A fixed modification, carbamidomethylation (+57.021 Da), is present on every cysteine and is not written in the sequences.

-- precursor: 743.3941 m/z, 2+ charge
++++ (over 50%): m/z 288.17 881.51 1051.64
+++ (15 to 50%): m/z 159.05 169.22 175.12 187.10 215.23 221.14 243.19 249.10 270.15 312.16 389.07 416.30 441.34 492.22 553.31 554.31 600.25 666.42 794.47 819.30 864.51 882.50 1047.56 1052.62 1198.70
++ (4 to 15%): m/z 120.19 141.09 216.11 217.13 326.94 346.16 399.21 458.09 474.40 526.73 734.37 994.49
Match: ADTFGLSQLHQLR (secure)
Mods: none; Mass error: +0.0 ppm; Bond coverage: 10 of 12; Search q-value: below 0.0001; Protein's organism: Mycolicibacterium smegmatis
Interpreted peaks: 175.12 = y1; 416.30 = y3; 553.31 = y4; 666.42 = y5; 794.47 = y6; 881.51 = y7; 441.34 = y7++; 994.49 = y8; 1051.64 = y9; 1198.70 = y10; 187.10 = b2; 492.22 = b5; 399.21 = y3-NH3; 864.51 = y7-NH3; 169.22 = b2-H2O; 270.15 = b3-H2O; 159.05 = a2; 288.17 = y2 or b3; 734.37 = precursor-H2O++; 120.19 = imm. F; 554.31 = y4 iso1; 882.50 = y7 iso1; 1052.62 = y9 iso1

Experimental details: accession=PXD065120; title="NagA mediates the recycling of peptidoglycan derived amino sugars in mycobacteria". Sample: Mycolicibacterium smegmatis. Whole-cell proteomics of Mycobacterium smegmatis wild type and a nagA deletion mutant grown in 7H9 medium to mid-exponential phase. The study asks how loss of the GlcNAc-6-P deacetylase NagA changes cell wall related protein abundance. Sample conditions: material: whole cells; medium: Middlebrook 7H9; time: mid-exponential phase (OD600 0.8); genotype: wild type. The enzyme used for digestion was trypsin. Measurements were performed with Orbitrap Fusion as the instrument. MS2 resolution: low (0.5 m/z tolerance).